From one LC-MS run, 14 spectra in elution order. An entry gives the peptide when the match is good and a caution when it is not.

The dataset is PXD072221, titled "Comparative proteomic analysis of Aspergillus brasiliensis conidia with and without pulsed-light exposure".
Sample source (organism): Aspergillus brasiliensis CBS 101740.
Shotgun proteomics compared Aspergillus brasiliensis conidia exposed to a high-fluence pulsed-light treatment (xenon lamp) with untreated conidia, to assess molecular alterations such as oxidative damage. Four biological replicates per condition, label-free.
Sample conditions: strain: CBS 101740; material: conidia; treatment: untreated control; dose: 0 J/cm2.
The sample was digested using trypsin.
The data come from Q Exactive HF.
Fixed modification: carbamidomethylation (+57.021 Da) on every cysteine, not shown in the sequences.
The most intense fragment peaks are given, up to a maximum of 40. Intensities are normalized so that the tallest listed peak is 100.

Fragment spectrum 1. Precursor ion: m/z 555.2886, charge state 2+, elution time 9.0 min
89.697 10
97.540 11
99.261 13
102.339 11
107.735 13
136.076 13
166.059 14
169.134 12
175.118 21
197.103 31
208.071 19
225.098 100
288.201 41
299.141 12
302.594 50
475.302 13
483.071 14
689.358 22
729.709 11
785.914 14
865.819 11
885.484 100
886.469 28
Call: SHPVTANDLR
Posterior probability: 0.90
Also possible: none
Molecular formula: C46H76N16O16; Explained intensity: 54%; Bonds covered: 4 of 9
Fragment matches:
y(1): 175.118
a(2): 197.103
b(2): 225.098
y(2): 288.201
y(6): 689.358
y(8): 885.484

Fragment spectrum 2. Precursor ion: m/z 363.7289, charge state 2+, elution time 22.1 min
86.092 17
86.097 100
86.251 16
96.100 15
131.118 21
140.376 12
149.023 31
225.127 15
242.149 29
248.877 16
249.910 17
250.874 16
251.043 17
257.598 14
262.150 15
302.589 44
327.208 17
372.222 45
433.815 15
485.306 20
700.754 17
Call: AAVLPQK
Posterior probability: 0.75
Also possible: something unlisted, probability 0.25
Fragment matches:
imm L/I: 86.097
b(3): 242.149
y(3): 372.222
y(4): 485.306

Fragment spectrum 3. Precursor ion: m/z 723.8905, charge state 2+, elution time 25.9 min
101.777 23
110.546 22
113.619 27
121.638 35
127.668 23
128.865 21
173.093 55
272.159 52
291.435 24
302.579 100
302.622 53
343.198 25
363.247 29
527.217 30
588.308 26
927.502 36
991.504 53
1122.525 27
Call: TAVALDAM[Oxidation]LNQKR
Posterior probability: 0.90
Also possible: none
Molecular formula: C60H107N19O20S; Explained intensity: 37%; Bonds covered: 4 of 12
Fragment matches:
b(2): 173.093
b(3): 272.159
b(4): 343.198
y(10)(2+): 588.308
y(8)-CH4SO: 927.502
y(8): 991.504

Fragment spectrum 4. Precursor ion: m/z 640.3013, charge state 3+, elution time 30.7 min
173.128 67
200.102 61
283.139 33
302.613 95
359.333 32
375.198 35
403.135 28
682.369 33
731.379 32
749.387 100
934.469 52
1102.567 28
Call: AQEASSQDPANAPNIYSR
Posterior probability: 0.60
Also possible: something unlisted, probability 0.40
Fragment matches:
b(2): 200.102
int. PAN: 283.139
y(6)(2+): 375.198
y(6)-H2O: 731.379
y(6): 749.387
y(8): 934.469
y(10): 1102.567

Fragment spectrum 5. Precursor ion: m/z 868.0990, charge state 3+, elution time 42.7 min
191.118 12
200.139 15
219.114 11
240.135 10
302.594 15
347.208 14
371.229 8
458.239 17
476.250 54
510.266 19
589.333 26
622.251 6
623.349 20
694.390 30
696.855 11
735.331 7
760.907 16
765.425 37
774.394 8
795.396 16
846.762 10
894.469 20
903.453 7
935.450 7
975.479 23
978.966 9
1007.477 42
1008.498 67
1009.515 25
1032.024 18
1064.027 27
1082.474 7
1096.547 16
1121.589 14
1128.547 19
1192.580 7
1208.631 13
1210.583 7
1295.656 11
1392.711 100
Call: FAKEIGSSM[Oxidation]DKPSSINEAAITSFR
Posterior probability: 0.99
Also possible: none
Molecular formula: C112H180N30O39S; Explained intensity: 91%; Bonds covered: 17 of 23
Fragment matches:
a(2): 191.118
int. AK: 200.139
b(2): 219.114
b(3): 347.208
int. KEI: 371.229
b(4)-H2O: 458.239
b(4): 476.250
y(4): 510.266
b(5): 589.333
y(5): 623.349
y(6): 694.390
y(13)(2+): 696.855
y(14)(2+): 760.907
y(7): 765.425
y(22)(3+): 795.396
precursor-CH4SO(3+): 846.762
y(8): 894.469
y(17)-CH4SO(2+): 903.453
y(17)(2+): 935.450
y(19)-CH4SO(2+): 975.479
y(18)(2+): 978.966
y(19)(2+): 1007.477
y(9): 1008.498
y(20)-CH4SO(2+): 1032.024
y(20)(2+): 1064.027
b(10): 1082.474
y(21)-CH4SO(2+): 1096.547
y(10): 1121.589
y(21)(2+): 1128.547
y(22)(2+): 1192.580
y(11): 1208.631
b(11): 1210.583
y(12): 1295.656
y(13): 1392.711

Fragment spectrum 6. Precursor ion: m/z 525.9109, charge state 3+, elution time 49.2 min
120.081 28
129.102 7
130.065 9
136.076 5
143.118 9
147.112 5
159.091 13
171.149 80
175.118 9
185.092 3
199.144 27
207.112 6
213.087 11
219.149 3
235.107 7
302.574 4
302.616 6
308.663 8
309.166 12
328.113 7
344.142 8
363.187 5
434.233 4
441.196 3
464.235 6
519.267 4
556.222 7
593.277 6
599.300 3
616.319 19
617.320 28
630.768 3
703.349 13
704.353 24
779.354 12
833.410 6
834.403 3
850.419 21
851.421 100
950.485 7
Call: IDDPDLQWETSEK
Posterior probability: 0.90
Also possible: none
Molecular formula: C68H102N16O27; Explained intensity: 13%; Bonds covered: 8 of 12
Fragment matches:
y(1)-H2O: 129.102
y(1): 147.112
imm W: 159.091
b(3): 344.142
y(3): 363.187
b(4): 441.196
y(4): 464.235
b(5): 556.222
y(5): 593.277
y(6): 779.354

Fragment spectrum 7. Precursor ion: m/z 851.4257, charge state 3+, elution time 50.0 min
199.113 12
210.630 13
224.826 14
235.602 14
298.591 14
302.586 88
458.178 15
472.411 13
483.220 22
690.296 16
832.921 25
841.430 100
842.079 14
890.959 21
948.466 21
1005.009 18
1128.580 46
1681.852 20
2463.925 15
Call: ADTGAQIDVPGVNDAPDESGRVQIK
Posterior probability: 0.60
Also possible: something unlisted, probability 0.40
Fragment matches:
int. PGVND: 483.220
y(16)-NH3(2+): 832.921
y(16)(2+): 841.430
y(17)(2+): 890.959
y(18)(2+): 948.466
y(19)(2+): 1005.009
y(10): 1128.580
y(16): 1681.852

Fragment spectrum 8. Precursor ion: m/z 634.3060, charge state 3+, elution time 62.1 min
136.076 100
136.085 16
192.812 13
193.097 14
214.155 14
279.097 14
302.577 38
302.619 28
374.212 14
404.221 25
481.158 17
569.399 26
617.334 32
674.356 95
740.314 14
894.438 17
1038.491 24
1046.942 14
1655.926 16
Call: DSYDVVAIGSGYGGGVAASR
Posterior probability: 0.90
Also possible: none
Molecular formula: C81H125N23O30; Explained intensity: 61%; Bonds covered: 6 of 19
Fragment matches:
imm Y: 136.076
int. YD: 279.097
y(4): 404.221
b(4): 481.158
y(7): 617.334
y(8): 674.356
y(10): 894.438
y(12): 1038.491

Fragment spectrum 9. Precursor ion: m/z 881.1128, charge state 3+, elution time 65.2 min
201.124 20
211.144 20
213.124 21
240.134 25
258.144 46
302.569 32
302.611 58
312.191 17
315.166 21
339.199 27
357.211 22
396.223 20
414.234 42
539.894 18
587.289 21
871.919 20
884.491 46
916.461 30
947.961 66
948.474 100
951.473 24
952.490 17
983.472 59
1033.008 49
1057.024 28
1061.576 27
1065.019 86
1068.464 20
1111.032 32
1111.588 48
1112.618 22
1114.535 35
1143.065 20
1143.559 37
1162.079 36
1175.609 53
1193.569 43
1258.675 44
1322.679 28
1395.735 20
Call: VGVTGVYAGYTNHFNIGALM[Oxidation]QTGVR
Posterior probability: 0.90
Also possible: none
Molecular formula: C117H181N33O35S; Explained intensity: 69%; Bonds covered: 10 of 24
Fragment matches:
int. VT: 201.124
int. GVT-H2O: 240.134
int. GVT: 258.144
int. GVTG: 315.166
b(4)-H2O: 339.199
b(4): 357.211
b(5)-H2O: 396.223
b(5): 414.234
y(9)-CH4SO: 884.491
y(17)(2+): 947.961
y(9): 948.474
y(18)-CH4SO(2+): 951.473
y(18)(2+): 983.472
b(20)-NH3(2+): 1033.008
y(10): 1061.576
y(19)(2+): 1065.019
y(20)(2+): 1114.535
y(21)(2+): 1143.065
y(21)(2+)+i: 1143.559
y(11): 1175.609
y(22)(2+): 1193.569
y(12)-CH4SO: 1258.675
y(12): 1322.679
y(13)-CH4SO: 1395.735

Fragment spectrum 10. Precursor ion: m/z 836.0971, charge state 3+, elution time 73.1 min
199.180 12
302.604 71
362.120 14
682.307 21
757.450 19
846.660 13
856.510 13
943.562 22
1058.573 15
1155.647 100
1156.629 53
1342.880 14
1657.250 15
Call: EQAGGKEPPSEQIPDSVIENLIR
Posterior probability: 0.60
Also possible: something unlisted, probability 0.40
Fragment matches:
b(7)-H2O: 682.307
y(6): 757.450
y(7): 856.510
y(8): 943.562
y(9): 1058.573
y(10): 1155.647

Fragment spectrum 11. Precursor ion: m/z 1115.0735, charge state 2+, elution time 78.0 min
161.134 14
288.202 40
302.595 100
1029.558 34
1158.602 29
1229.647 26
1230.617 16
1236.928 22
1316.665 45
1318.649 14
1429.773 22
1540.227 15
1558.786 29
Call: ALSSPSQELSAEGQTLVQDLR
Posterior probability: 0.90
Also possible: none
Molecular formula: C93H157N27O36; Explained intensity: 55%; Bonds covered: 7 of 20
Fragment matches:
y(2): 288.202
y(9): 1029.558
y(10): 1158.602
y(11): 1229.647
y(12): 1316.665
y(13): 1429.773
y(14): 1558.786

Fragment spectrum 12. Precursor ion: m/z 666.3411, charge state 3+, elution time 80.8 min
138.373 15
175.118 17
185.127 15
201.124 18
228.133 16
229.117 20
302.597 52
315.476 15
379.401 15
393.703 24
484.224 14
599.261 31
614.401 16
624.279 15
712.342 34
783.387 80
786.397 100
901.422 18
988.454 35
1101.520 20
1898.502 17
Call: IDSDPALALLSDPDNLEAK
Posterior probability: 0.90
Also possible: none
Molecular formula: C86H141N21O33; Explained intensity: 67%; Bonds covered: 7 of 18
Fragment matches:
int. AL: 185.127
a(2): 201.124
int. NL: 228.133
b(2): 229.117
y(7)(2+): 393.703
b(6): 599.261
b(7): 712.342
b(8): 783.387
y(7): 786.397
y(8): 901.422
y(9): 988.454

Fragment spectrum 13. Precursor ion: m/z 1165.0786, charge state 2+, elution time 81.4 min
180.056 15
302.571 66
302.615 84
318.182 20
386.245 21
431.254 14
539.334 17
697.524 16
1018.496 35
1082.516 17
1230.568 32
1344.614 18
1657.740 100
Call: FGLLAGLPTDNPDACLEEIQR
Posterior probability: 0.90
Also possible: none
Molecular formula: C101H161N27O34S; Explained intensity: 45%; Bonds covered: 5 of 20
Fragment matches:
b(3): 318.182
y(8): 1018.496
y(10): 1230.568
y(11): 1344.614
y(14): 1657.740

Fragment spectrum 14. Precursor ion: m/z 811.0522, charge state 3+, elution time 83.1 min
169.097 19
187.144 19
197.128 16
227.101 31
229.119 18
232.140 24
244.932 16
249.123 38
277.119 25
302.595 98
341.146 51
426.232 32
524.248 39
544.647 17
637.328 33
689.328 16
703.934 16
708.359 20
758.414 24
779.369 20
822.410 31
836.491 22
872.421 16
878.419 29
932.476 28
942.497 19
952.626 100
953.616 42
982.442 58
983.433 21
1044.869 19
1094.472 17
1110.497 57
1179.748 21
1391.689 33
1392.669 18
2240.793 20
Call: EFITELCFPAIQCNAIYEGR
Posterior probability: 0.90
Also possible: none
Molecular formula: C108H163N27O33S2; Explained intensity: 32%; Bonds covered: 9 of 19
Fragment matches:
y(2): 232.140
a(2): 249.123
b(2): 277.119
y(4): 524.248
y(5): 637.328
y(6): 708.359
y(7): 822.410
y(8): 982.442
y(9): 1110.497
y(12): 1391.689